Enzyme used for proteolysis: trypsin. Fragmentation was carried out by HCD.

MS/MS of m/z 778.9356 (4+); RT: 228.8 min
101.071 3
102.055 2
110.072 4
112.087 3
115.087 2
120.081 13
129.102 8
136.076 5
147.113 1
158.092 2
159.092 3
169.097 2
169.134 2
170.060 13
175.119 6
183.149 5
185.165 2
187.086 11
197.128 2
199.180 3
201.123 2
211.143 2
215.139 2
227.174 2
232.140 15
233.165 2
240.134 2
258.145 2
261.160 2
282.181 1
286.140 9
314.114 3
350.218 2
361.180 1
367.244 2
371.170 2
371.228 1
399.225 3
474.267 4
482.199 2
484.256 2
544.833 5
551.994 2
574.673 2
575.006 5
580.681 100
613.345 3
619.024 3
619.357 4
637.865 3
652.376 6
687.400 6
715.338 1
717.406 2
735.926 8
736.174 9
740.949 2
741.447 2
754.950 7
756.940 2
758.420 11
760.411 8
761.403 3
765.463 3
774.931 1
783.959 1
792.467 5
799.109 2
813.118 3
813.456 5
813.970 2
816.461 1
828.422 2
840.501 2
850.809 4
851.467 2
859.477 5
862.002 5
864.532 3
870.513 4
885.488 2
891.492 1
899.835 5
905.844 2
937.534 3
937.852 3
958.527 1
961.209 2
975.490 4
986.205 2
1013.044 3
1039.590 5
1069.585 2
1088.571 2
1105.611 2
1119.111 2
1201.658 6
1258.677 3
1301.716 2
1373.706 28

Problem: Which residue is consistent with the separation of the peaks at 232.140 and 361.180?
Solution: For a gap of 129.040, the match is glutamate (E), with residue mass 129.043.

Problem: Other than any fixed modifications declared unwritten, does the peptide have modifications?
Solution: Modifications to report: none.

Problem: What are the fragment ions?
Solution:
175.119 → y(1) +R
232.140 → y(2) +G
361.180 → y(3) +E
474.267 → y(4) +I
544.833 → y(9)^2
637.865 → y(11)^2 +GE
687.400 → y(12)^2 +V
870.513 → y(15)^2 +PIR
580.681 → y(15)^3
619.024 → y(16)^3 +D
735.926 → y(25)^4
286.140 → b(3) +GDL
399.225 → b(4) +L
1258.677 → b(11)
1373.706 → b(12) +D
1013.044 → b(18)^2
1069.585 → b(19)^2 +I
1119.111 → b(20)^2 +V
961.209 → b(25)^3
158.092 → y(1)-NH3
613.345 → y(5)-NH3
859.477 → y(7)-NH3
756.940 → y(13)-NH3^2
862.002 → y(15)-NH3^2
258.145 → a(3)
371.228 → a(4)
183.149 → int(PI-CO)
197.128 → int(LT-H2O)
199.180 → int(LL-CO)
211.143 → int(PI)
215.139 → int(LT)
227.174 → int(LL)
233.165 → int(LF-CO)
261.160 → int(LF)
367.244 → int(PIR)
652.376 → int(PIRVGE)
102.055 → E immonium
112.087 → R-NH3 immonium
120.081 → F immonium
619.357 → y(16)^3 M+1
736.174 → y(25)^4 M+1

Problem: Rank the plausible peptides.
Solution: GDLLFLTNRVEDPIRVGEIVVFRIEGR (secure, 99%)